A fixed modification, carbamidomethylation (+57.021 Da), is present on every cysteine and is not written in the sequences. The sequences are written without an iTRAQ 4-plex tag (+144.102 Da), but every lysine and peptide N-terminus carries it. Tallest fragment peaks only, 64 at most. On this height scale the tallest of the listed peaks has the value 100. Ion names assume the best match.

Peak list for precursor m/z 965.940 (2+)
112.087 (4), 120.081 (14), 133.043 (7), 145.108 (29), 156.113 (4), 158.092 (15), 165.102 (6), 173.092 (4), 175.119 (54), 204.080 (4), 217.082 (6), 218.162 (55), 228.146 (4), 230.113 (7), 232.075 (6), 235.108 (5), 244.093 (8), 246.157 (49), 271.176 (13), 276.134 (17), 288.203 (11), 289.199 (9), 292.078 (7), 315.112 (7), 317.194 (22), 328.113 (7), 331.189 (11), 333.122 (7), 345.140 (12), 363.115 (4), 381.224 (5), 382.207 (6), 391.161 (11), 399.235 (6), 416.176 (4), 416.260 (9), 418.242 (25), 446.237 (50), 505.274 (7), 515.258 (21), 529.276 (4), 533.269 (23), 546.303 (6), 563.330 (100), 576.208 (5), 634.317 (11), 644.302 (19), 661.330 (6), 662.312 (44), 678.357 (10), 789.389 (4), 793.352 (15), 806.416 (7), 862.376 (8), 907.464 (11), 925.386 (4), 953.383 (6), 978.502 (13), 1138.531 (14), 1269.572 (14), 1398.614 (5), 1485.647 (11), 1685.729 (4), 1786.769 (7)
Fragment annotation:
ion	m/z
y1	175.119
y2	288.203
y3	416.260
y4	563.330
y5	678.357
y6	806.416
y7	907.464
y8	978.502
y9	1138.531
y10	1269.572
y11	1398.614
y12	1485.647
y14	1685.729
b1	246.157
b2	317.194
b3	446.237
b4	533.269
b5	662.312
b6	793.352
b7	953.383
y1-NH3	158.092
y2-NH3	271.176
y3-NH3	399.235
y4-NH3	546.303
y5-NH3	661.330
y6-NH3	789.389
b4-H2O	515.258
b5-H2O	644.302
a1	218.162
a2	289.199
a3	418.242
a4	505.274
a5	634.317
a7	925.386
internal AT	173.092
internal CA-CO	204.080
internal ES	217.082
internal TQ	230.113
internal CA	232.075
internal QD	244.093
internal FQ	276.134
internal MC	292.078
internal CAT-H2O	315.112
internal CAT	333.122
internal TQD	345.140
internal MCA	363.115
internal QDF	391.161
internal ATQD	416.176
immonium R-NH3	112.087
immonium F	120.081
immonium C(cam)	133.043
whole tag	145.108
Putative peptide: TAESEMCATQDFQLR (99%)
Elemental formula: C76[13C]3H127N22[15N]O29S2
Species: Mus musculus

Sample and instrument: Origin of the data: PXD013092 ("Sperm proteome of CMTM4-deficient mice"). This sample is of Mus musculus origin. Sample conditions: material: sperm; itraq mix: Cmtm4 knockout and wild type. Protease for the digest: trypsin. The data come from Q Exactive.